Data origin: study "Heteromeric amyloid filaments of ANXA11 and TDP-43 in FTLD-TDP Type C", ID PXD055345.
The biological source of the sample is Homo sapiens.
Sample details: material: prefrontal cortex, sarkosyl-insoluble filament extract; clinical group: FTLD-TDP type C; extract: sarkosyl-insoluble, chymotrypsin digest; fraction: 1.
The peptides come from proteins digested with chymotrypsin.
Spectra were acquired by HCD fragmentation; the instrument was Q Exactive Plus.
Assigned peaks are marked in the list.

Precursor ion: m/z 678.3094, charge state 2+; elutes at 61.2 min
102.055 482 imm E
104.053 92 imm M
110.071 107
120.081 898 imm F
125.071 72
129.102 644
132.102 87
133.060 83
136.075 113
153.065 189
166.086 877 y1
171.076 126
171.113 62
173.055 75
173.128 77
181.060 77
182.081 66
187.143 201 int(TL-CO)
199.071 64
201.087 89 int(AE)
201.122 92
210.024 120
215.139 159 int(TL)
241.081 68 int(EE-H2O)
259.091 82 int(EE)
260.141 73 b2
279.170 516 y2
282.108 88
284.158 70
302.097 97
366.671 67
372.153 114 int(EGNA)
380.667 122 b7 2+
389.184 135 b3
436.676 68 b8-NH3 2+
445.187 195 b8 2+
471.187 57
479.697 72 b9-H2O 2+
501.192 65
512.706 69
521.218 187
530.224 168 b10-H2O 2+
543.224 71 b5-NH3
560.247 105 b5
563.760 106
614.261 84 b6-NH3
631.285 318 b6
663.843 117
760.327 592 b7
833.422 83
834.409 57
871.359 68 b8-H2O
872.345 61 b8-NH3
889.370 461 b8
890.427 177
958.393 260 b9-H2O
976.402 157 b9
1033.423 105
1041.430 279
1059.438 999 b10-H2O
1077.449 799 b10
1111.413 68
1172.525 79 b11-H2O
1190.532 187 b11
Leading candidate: KMEGNAEESTLF (confident, 99%)
Calculated mass: 1354.6075 Da; Error: -2.4 ppm; Share of listed intensity explained: 70%; Backbone bonds with an ion: 9 of 11; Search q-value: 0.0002; Source protein: Clathrin heavy chain 1 (CLTC, Q00610); Protein positions: 205-216; Order not fixed by the main ion series: K1-M2, G4-N5